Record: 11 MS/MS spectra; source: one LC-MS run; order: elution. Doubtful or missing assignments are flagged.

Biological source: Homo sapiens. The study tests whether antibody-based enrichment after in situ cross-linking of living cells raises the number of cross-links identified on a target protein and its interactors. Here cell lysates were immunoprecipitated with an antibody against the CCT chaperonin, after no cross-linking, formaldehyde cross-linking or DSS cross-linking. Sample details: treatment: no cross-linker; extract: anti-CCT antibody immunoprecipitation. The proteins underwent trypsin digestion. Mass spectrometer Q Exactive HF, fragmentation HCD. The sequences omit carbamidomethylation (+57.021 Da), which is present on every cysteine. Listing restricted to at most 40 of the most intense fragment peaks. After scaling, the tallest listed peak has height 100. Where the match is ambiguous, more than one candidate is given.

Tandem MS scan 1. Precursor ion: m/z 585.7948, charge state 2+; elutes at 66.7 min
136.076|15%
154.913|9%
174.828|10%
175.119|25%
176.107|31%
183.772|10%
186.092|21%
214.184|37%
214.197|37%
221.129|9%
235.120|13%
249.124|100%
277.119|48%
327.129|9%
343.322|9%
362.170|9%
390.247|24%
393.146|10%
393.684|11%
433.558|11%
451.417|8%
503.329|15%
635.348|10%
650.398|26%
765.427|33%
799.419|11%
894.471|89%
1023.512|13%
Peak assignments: y1 = 175.119; y3 = 390.247; y4 = 503.329; y5 = 650.398; y6 = 765.427; y7 = 894.471; y8 = 1023.512; b2 = 277.119; a2 = 249.124
Best candidate: FEEDFISKR
Certainty: 0.99

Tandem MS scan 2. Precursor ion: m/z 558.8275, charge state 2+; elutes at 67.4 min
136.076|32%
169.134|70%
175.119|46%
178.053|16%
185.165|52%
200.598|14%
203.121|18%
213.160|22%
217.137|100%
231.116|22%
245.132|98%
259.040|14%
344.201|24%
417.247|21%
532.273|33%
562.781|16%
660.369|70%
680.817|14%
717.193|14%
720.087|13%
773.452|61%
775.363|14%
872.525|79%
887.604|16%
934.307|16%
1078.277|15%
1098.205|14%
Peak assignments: y1 = 175.119; y3 = 417.247; y4 = 532.273; y5 = 660.369; y6 = 773.452; y7 = 872.525; b2 = 245.132; b3 = 344.201; a2 = 217.137; internal-VI-CO = 185.165; internal-MV-CO = 203.121; internal-VI = 213.160; internal-MV = 231.116
Best candidate: IMVIKDIER
Certainty: 0.99

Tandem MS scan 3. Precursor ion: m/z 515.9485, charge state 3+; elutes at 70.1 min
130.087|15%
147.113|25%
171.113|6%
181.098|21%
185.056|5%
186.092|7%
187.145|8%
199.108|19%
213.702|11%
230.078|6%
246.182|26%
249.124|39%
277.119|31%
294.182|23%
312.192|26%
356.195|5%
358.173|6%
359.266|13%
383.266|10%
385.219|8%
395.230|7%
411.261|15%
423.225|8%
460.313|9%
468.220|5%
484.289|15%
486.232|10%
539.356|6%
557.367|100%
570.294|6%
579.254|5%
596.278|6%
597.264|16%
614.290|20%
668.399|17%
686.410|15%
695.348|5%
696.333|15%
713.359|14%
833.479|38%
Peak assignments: y1 = 147.113; y2 = 246.182; y3 = 359.266; y4 = 460.313; y5 = 557.367; y6 = 686.410; y7 = 833.479; b2 = 230.078; b3 = 358.173; b4 = 486.232; b6 = 614.290; b7 = 713.359; y1-NH3 = 130.087; y5-H2O = 539.356; y6-H2O = 668.399; b4-H2O = 468.220; b6-H2O = 596.278; b6-NH3 = 597.264; b7-H2O = 695.348; b7-NH3 = 696.333; internal-PT-CO = 171.113; internal-PT-H2O = 181.098; internal-PT = 199.108; internal-FE-CO = 249.124; internal-FE = 277.119; internal-PTI-H2O = 294.182; internal-PTI = 312.192; internal-QAGV = 356.195; internal-KQAG = 385.219; internal-PTIV = 411.261
Best candidate: DNKQAGVFEPTIVK
Certainty: 0.99

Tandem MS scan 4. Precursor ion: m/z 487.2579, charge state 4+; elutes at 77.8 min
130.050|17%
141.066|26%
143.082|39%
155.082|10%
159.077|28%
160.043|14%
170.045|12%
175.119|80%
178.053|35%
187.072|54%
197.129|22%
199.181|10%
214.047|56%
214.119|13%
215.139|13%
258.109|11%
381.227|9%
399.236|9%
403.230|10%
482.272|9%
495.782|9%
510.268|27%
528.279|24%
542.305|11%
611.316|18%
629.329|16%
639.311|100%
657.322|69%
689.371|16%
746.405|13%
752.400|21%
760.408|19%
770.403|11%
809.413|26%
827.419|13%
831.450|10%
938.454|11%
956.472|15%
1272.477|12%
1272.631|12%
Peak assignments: y1 = 175.119; y3 = 403.230; y9++ = 495.782; b3 = 399.236; b4 = 528.279; b5 = 657.322; b6 = 770.403; b8 = 956.472; y4-NH3 = 542.305; y5-NH3 = 689.371; y6-NH3 = 760.408; y7-NH3 = 831.450; b3-H2O = 381.227; b4-H2O = 510.268; b5-H2O = 639.311; b6-H2O = 752.400; b7-H2O = 809.413; b8-H2O = 938.454; a2 = 215.139; a5 = 629.329; internal-AA = 143.082; internal-GE-CO = 159.077; internal-GE = 187.072; internal-AAA = 214.119; internal-GEA = 258.109
Best candidate: ELREELGEAAAAFRVER
Certainty: 0.99

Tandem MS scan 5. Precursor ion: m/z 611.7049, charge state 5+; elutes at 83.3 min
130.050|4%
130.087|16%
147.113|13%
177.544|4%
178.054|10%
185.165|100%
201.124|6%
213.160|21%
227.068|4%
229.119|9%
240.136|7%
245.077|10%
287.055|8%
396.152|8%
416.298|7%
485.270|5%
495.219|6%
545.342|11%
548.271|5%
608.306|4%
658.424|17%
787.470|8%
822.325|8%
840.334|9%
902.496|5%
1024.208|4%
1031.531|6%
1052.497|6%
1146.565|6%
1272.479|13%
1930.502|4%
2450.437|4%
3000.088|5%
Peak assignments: y1 = 147.113; y3 = 416.298; y4 = 545.342; y5 = 658.424; y6 = 787.470; y7 = 902.496; y8 = 1031.531; y9 = 1146.565; b2 = 213.160; b5 = 608.306; b9 = 1052.497; y1-NH3 = 130.087; a2 = 185.165; internal-VE-CO = 201.124; internal-DE-H2O = 227.068; internal-VE = 229.119; internal-DE = 245.077; internal-EEH = 396.152; internal-QKLD = 485.270; internal-VEEH = 495.219
Best candidate: LVEEHLDSEIQKLDQMDEDELERLK
Certainty: 0.90

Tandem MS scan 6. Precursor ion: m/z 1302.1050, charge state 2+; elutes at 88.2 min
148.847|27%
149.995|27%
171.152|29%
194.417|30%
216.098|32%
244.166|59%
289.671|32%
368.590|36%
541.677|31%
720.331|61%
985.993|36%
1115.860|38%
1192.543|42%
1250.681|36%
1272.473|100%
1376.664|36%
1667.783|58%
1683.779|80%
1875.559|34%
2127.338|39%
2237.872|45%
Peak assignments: y2 = 244.166; y7 = 720.331; y11 = 1192.543; y13 = 1376.664; y16 = 1683.779; b2 = 216.098
Best candidate: SQMESMLISGYALNCVVGSQGM(ox)PK
Certainty: 0.90

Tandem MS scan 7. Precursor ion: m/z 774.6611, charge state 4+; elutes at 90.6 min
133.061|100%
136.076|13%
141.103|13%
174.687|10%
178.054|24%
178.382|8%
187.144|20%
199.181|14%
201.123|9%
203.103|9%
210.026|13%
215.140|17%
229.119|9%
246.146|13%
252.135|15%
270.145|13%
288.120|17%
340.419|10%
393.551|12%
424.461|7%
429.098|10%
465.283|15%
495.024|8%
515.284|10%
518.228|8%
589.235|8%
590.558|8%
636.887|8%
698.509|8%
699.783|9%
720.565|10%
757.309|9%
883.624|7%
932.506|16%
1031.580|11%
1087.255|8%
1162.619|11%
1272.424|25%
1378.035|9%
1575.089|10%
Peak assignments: no ion series assigned
Best candidate: not identified

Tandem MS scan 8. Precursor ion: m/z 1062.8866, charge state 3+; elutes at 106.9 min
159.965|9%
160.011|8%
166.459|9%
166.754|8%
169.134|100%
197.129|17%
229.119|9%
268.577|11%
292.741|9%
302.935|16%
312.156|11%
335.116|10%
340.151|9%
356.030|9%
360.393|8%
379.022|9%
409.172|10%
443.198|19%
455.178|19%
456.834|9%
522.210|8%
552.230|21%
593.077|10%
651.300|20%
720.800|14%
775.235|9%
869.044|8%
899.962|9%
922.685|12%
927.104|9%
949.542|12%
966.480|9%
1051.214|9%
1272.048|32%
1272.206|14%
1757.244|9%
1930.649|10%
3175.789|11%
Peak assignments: y8 = 949.542; b3 = 340.151; b4 = 455.178; b5 = 552.230; b6 = 651.300; a3 = 312.156
Best candidate: (pyro)-QDLDPVMDLLALYQGHLANFPDIIHVQK
Certainty: 0.60

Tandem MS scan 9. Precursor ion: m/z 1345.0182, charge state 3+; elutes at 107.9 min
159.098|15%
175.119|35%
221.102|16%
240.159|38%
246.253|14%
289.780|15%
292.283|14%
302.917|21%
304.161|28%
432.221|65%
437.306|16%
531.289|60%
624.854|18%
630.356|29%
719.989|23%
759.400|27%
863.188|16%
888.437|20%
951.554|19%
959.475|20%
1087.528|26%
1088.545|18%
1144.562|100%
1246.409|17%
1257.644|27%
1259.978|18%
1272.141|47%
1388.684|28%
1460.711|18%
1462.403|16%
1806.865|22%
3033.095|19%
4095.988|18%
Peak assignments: y1 = 175.119; y2 = 304.161; y3 = 432.221; y4 = 531.289; y5 = 630.356; y6 = 759.400; y7 = 888.437; y8 = 959.475; y9 = 1087.528; y10 = 1144.562; y11 = 1257.644; y12 = 1388.684; y16 = 1806.865
Best candidate: RIAKASGATILSTLANLEGEETFEAAMLGQAEEVVQER
Certainty: 0.90

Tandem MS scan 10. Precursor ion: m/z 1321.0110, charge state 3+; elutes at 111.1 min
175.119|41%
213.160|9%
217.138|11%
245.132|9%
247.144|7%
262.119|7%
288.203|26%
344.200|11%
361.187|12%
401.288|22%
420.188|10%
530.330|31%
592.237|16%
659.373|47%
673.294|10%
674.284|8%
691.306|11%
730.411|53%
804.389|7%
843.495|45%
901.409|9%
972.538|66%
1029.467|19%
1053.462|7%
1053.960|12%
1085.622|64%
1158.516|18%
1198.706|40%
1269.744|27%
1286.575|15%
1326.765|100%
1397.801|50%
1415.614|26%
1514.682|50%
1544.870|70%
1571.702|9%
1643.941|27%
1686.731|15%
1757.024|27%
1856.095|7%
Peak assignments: y1 = 175.119; y2 = 288.203; y3 = 401.288; y4 = 530.330; y5 = 659.373; y6 = 730.411; y7 = 843.495; y8 = 972.538; y9 = 1085.622; y10 = 1198.706; y11 = 1269.744; y12 = 1326.765; y13 = 1397.801; y14 = 1544.870; y15 = 1643.941; y16 = 1757.024; y17 = 1856.095; b2 = 245.132; b3 = 344.200; b8 = 901.409; b9 = 1029.467; b10 = 1158.516; b11 = 1286.575; b12 = 1415.614; b13 = 1514.682; b14 = 1571.702; b15 = 1686.731; b19++ = 1053.462; a2 = 217.138; internal-IV = 213.160; internal-FV = 247.144; internal-NF = 262.119; internal-NFV = 361.187; internal-GTNF = 420.188; b19++ isotope = 1053.960
Best candidate: MIVMASHMQEQEVGDGTNFVLVFAGALLELAEELLR
Certainty: 0.99

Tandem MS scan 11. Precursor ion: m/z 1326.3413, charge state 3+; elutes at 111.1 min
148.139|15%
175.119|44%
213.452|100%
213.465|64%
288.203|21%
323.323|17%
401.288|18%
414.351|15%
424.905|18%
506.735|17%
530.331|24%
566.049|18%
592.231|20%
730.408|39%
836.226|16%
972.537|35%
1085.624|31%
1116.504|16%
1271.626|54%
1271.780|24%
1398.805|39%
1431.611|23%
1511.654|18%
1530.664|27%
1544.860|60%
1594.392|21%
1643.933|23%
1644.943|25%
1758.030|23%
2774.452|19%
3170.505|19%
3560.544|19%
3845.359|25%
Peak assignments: y1 = 175.119; y2 = 288.203; y3 = 401.288; y4 = 530.331; y6 = 730.408; y8 = 972.537; y9 = 1085.624; y14 = 1544.860; y15 = 1643.933; b12 = 1431.611; b13 = 1530.664; y15 isotope = 1644.943
Best candidate: MIVM(ox)ASHMQEQEVGDGTNFVLVFAGALLELAEELLR
Certainty: 0.45
Lower-ranked matches: MIVMASHM(ox)QEQEVGDGTNFVLVFAGALLELAEELLR [0.30]; M(ox)IVMASHMQEQEVGDGTNFVLVFAGALLELAEELLR [0.10]
The peaks do not settle the modification site.